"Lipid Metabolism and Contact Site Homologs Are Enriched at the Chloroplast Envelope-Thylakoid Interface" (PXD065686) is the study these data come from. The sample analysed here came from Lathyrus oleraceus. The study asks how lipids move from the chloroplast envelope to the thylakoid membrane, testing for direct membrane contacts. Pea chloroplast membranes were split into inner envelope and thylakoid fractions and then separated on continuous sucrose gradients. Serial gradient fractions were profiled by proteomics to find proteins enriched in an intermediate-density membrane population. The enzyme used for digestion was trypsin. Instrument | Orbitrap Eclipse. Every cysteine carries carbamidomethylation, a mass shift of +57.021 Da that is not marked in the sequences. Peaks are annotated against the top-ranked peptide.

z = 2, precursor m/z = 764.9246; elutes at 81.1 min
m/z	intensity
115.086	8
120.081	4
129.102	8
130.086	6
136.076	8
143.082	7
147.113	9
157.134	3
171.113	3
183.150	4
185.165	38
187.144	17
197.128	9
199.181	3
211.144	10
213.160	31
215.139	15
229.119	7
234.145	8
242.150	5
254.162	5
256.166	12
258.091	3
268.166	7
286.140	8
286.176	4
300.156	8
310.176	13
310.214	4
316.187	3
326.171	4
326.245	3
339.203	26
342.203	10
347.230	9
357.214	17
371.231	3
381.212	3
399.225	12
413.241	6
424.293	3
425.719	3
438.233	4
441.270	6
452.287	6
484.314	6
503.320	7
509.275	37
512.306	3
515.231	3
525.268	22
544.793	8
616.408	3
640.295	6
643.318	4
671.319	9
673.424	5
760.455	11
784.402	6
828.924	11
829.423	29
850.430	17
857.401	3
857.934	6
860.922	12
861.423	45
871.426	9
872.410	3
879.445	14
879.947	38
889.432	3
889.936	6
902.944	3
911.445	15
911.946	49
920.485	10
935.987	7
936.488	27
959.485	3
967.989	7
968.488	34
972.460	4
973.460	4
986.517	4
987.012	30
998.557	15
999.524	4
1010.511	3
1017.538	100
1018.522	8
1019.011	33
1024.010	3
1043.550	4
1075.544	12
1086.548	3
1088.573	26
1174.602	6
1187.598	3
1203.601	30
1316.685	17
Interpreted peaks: 147.113 y1 +K | 234.145 y2 +S | 347.230 y3 +L | 503.320 y5 +GV | 616.408 y6 +L | 673.424 y7 +G | 760.455 y8 +S | 920.485 y9 +C | 1017.538 y10 +P | 509.275 y10^2+ | 1088.573 y11 +A | 544.793 y11^2+ | 1203.601 y12 +D | 1316.685 y13 +L | 213.160 b2 +VL | 326.245 b3 +L | 441.270 b4 +D | 512.306 b5 +A | 129.102 y1-H2O | 130.086 y1-NH3 | 999.524 y10-H2O | 185.165 a2 | 484.314 a5 | 300.156 int LDA | 342.203 int LLD | 413.241 int LLDA | 515.231 int PCSGL
Top candidate: VLLDAPCSGLGVLSK
How sure: secure, 99%
Close rivals: none close
Modifications: only the fixed ones; Molecular formula: C67H117N17O21S; Calculated monoisotopic mass: 1527.8331 Da; Protein: 16S rRNA (cytosine(967)-C(5))-methyltransferase (KIW84_020182, A0A9D4Y5N2); Organism: Pisum sativum
Probable second peptide in the scan: AALTITPRPPEFM[+15.9949]PLDSGAYK/3 at m/z 764.40, with 143.082 b2 | 256.166 b3 | 310.176 y2 | 357.214 b4 | 381.212 y3 | 438.233 y4 | 525.268 y5 | 640.295 y6 | 850.430 y8